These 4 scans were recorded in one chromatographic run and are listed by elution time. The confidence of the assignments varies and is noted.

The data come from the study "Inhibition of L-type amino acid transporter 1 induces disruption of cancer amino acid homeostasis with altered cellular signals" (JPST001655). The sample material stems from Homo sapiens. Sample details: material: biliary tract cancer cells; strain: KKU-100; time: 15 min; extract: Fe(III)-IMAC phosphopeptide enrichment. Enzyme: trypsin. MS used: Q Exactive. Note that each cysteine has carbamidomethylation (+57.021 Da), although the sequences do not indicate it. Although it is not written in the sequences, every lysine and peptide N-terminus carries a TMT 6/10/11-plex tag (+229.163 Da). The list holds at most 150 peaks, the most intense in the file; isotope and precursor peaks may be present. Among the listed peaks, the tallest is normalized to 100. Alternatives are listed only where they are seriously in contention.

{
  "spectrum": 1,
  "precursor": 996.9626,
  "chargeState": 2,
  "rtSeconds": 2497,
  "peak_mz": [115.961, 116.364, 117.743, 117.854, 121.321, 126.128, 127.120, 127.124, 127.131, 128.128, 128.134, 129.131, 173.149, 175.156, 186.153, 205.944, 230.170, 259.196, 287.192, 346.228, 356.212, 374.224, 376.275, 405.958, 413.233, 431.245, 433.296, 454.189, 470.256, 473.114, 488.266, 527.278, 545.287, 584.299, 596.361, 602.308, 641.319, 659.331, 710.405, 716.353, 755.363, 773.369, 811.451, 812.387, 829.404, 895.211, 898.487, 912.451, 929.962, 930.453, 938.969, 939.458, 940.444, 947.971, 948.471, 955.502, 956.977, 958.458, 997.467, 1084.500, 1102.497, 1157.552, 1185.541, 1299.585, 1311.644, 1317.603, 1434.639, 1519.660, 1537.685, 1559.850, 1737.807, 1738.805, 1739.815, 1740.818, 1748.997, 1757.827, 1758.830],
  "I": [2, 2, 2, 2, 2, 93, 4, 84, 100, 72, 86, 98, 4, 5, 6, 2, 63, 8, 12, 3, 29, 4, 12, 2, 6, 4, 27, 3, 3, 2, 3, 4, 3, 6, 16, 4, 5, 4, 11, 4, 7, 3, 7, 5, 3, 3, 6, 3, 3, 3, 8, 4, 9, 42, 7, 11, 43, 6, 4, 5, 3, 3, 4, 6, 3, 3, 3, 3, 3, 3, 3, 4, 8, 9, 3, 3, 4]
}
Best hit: GSGGGGGGGGQGS[Phospho]TNYGK (65%); GS[Phospho]GGGGGGGGQGSTNYGK (30%)
These differ only in where the modification sits.
Observed mass: 1991.911 Da
Assigned peaks for the first candidate:
  376.275 y1
  433.296 y2
  596.361 y3
  710.405 y4
  811.451 y5
  287.192 b1
  374.224 b2
  431.245 b3
  488.266 b4
  545.287 b5
  602.308 b6
  659.331 b7
  716.353 b8
  773.369 b9
  958.458 b11
  356.212 b2-H2O
  413.233 b3-H2O
  470.256 b4-H2O
  527.278 b5-H2O
  584.299 b6-H2O
  641.319 b7-H2O
  755.363 b9-H2O
  812.387 b10-H2O
  940.444 b11-H2O
  1084.500 b13-H3PO4
  1185.541 b14-H3PO4
  1299.585 b15-H3PO4
  1519.660 b17-H3PO4
  259.196 a1
  346.228 a2
  930.453 a11
  947.971 precursor-H3PO4++
  230.170 intact tag
  126.128 tag reporter
  127.120 tag reporter
  127.124 tag reporter
  127.131 tag reporter
  128.128 tag reporter
  128.134 tag reporter
  129.131 tag reporter
  948.471 precursor-H3PO4++ isotope

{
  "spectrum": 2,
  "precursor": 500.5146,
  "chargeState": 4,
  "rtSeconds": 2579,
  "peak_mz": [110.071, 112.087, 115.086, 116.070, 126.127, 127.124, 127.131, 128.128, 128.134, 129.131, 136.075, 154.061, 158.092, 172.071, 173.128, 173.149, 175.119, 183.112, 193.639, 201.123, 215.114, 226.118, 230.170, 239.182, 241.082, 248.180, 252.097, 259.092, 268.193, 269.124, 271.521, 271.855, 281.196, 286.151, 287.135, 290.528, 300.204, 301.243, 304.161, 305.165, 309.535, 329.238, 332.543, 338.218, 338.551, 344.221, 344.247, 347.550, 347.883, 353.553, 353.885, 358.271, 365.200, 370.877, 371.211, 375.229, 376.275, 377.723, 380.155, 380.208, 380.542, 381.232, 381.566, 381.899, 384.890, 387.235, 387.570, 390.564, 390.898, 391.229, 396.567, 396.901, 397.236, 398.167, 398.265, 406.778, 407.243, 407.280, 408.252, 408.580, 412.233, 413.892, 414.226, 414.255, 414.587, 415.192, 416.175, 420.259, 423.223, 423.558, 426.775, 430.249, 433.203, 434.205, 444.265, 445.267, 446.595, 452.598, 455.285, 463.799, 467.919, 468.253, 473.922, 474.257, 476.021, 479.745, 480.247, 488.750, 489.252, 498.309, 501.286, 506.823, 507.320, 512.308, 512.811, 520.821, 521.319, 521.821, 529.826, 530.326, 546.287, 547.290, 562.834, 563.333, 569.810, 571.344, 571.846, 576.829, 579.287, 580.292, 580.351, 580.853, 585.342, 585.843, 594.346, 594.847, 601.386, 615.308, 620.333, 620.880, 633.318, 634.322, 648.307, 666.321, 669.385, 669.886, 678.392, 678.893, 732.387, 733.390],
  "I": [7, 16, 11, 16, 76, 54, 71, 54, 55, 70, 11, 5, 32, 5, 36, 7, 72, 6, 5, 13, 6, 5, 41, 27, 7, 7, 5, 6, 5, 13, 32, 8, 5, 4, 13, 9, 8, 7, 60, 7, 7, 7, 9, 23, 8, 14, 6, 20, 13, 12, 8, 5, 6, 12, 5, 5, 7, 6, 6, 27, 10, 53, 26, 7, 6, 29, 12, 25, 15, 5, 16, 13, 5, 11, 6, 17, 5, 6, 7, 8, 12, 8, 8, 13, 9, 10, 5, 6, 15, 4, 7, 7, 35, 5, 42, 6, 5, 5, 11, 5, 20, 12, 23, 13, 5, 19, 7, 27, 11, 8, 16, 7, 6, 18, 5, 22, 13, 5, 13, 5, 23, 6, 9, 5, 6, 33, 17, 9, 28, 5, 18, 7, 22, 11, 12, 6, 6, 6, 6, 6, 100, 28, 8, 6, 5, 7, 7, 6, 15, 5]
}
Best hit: RKS[Phospho]GGNEVSIEER (99%)
Observed mass: 1998.029 Da | Order not fixed by the main ion series: K2-N6
Assigned peaks:
  175.119 y1
  304.161 y2
  433.203 y3
  546.287 y4
  633.318 y5
  732.387 y6
  193.639 b1++
  569.810 b6++
  380.208 b6+++
  423.223 b7+++
  158.092 y1-NH3
  286.151 y2-H2O
  287.135 y2-NH3
  415.192 y3-H2O
  416.175 y3-NH3
  615.308 y5-H2O
  406.778 b3-H3PO4++
  463.799 b5-H3PO4++
  520.821 b6-H3PO4++
  585.342 b7-H3PO4++
  678.392 b9-H3PO4++
  476.021 precursor-H3PO4++++
  112.087 immonium R-NH3
  230.170 intact tag
  126.127 tag reporter
  127.124 tag reporter
  127.131 tag reporter
  128.128 tag reporter
  128.134 tag reporter
  129.131 tag reporter
  305.165 y2 isotope
  380.542 b6+++ isotope
  407.280 b3-H3PO4++ isotope
  423.558 b7+++ isotope
  434.205 y3 isotope
  521.319 b6-H3PO4++ isotope
  521.821 b6-H3PO4++ 2nd isotope
  547.290 y4 isotope
  585.843 b7-H3PO4++ isotope
  634.322 y5 isotope
  678.893 b9-H3PO4++ isotope
  733.390 y6 isotope

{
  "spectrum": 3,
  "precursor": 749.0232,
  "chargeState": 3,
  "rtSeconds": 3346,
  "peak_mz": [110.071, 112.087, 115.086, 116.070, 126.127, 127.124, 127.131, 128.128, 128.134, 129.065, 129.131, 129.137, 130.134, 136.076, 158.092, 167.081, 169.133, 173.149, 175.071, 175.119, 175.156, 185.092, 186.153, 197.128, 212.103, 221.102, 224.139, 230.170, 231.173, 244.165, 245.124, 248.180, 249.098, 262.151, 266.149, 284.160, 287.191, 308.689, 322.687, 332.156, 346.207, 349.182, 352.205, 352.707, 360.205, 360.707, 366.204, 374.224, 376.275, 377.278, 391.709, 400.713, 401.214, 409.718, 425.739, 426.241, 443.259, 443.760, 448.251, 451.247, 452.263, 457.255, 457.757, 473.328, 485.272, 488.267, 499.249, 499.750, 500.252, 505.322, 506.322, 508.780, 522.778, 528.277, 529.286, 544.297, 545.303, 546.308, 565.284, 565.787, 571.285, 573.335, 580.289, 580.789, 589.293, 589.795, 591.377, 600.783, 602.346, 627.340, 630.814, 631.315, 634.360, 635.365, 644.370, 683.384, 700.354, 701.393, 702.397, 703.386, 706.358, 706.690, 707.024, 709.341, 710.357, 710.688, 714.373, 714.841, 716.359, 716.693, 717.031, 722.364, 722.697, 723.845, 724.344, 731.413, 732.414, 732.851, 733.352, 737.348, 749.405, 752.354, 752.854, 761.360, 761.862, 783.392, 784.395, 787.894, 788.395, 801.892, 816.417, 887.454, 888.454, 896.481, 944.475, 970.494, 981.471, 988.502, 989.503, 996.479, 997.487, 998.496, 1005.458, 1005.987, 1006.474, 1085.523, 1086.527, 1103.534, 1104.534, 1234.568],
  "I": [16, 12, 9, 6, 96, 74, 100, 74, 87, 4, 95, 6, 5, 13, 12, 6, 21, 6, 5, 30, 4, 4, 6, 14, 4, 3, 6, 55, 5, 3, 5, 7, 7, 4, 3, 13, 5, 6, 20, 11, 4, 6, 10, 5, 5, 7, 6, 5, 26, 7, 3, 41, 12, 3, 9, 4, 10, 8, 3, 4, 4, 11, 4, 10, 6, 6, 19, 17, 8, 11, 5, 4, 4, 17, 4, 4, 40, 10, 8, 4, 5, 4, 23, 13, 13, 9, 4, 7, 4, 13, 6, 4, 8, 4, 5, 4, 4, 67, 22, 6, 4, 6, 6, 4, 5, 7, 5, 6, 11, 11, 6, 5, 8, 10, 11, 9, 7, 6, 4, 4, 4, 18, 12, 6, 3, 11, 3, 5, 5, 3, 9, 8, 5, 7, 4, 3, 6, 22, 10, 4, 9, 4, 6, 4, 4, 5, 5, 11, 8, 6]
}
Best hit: GSNRSS[Phospho]LMDTADGVPVSSR (95%)
Observed mass: 2244.048 Da | Order not fixed by the main ion series: S6-L7, G13-V14
Assigned peaks:
  175.119 y1
  262.151 y2
  349.182 y3
  448.251 y4
  545.303 y5
  701.393 y7
  816.417 y8
  887.454 y9
  988.502 y10
  1103.534 y11
  1234.568 y12
  287.191 b1
  374.224 b2
  488.267 b3
  644.370 b4
  322.687 b4++
  366.204 b5++
  158.092 y1-NH3
  245.124 y2-NH3
  332.156 y3-NH3
  528.277 y5-NH3
  683.384 y7-H2O
  970.494 y10-H2O
  1085.523 y11-H2O
  627.340 b4-NH3
  714.373 b5-NH3
  400.713 b6-H3PO4++
  457.255 b7-H3PO4++
  522.778 b8-H3PO4++
  580.289 b9-H3PO4++
  630.814 b10-H3PO4++
  723.845 b12-H3PO4++
  752.354 b13-H3PO4++
  801.892 b14-H3PO4++
  716.359 precursor-H3PO4+++
  169.133 VP-CO internal
  175.071 SS internal
  197.128 VP internal
  266.149 PVS-H2O internal
  284.160 PVS internal
  112.087 immonium R-NH3
  230.170 intact tag
  126.127 tag reporter
  127.124 tag reporter
  127.131 tag reporter
  128.128 tag reporter
  128.134 tag reporter
  129.131 tag reporter
  129.137 tag reporter
  130.134 tag reporter
  231.173 intact tag isotope
  401.214 b6-H3PO4++ isotope
  457.757 b7-H3PO4++ isotope
  546.308 y5 isotope
  580.789 b9-H3PO4++ isotope
  631.315 b10-H3PO4++ isotope
  702.397 y7 isotope
  716.693 precursor-H3PO4+++ isotope
  717.031 precursor-H3PO4+++ 2nd isotope
  724.344 b12-H3PO4++ isotope
  752.854 b13-H3PO4++ isotope
  888.454 y9 isotope
  989.503 y10 isotope
  1086.527 y11-H2O isotope
  1104.534 y11 isotope

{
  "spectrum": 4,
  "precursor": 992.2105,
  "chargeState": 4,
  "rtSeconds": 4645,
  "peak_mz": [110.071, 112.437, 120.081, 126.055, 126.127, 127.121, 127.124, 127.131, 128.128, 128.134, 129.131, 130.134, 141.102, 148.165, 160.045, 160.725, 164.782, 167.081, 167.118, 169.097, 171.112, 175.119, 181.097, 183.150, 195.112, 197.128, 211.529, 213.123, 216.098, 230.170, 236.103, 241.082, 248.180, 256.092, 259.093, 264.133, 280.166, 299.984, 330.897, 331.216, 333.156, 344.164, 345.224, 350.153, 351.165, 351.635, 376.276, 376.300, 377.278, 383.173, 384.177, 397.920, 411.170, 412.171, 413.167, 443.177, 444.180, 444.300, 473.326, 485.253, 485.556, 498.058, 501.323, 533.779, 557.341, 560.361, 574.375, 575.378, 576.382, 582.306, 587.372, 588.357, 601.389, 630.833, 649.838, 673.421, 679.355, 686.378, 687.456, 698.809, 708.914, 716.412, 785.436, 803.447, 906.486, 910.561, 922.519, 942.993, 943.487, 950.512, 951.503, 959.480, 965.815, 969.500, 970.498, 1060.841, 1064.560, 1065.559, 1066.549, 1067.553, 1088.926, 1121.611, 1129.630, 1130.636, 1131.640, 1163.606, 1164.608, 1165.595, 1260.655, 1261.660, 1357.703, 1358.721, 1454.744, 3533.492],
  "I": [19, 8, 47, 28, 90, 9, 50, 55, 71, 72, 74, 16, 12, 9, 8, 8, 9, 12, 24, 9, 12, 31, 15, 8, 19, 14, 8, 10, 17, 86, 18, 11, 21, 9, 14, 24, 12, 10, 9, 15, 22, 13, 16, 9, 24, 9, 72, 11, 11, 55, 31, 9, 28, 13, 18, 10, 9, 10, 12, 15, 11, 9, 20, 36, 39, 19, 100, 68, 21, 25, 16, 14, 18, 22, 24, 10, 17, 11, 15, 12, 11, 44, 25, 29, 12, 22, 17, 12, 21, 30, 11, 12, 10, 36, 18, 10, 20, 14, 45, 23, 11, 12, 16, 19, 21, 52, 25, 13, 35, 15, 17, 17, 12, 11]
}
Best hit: TLGSQSFNTSDSAM[Oxidation]LT[Phospho]PPSS[Phospho]PPPPPPPGEEPATLR (25%); TLGSQSFNTSDS[Phospho]AM[Oxidation]LT[Phospho]PPSSPPPPPPPGEEPATLR (10%); TLGSQSFNTS[Phospho]DSAM[Oxidation]LT[Phospho]PPSSPPPPPPPGEEPATLR (10%); TLGSQSFNTSDS[Phospho]AM[Oxidation]LTPPSS[Phospho]PPPPPPPGEEPATLR (10%)
These differ only in where the modification sits.
Observed mass: 3964.813 Da
Assigned peaks for the first candidate:
  175.119 y1
  557.341 y5
  686.378 y6
  969.500 y9
  485.253 y9++
  1066.549 y10
  533.779 y10++
  1163.606 y11
  582.306 y11++
  1260.655 y12
  630.833 y12++
  1357.703 y13
  679.355 y13++
  1454.744 y14
  331.216 b1
  444.300 b2
  501.323 b3
  588.357 b4
  716.412 b5
  803.447 b6
  950.512 b7
  1064.560 b8
  1165.595 b9
  785.436 b6-H2O
  473.326 a3
  560.361 a4
  922.519 a7
  413.167 PGEE internal
  120.081 immonium F
  230.170 intact tag
  126.127 tag reporter
  127.121 tag reporter
  127.124 tag reporter
  127.131 tag reporter
  128.128 tag reporter
  128.134 tag reporter
  129.131 tag reporter
  130.134 tag reporter
  970.498 y9 isotope
  1065.559 b8 isotope
  1067.553 y10 isotope
  1164.608 y11 isotope
  1261.660 y12 isotope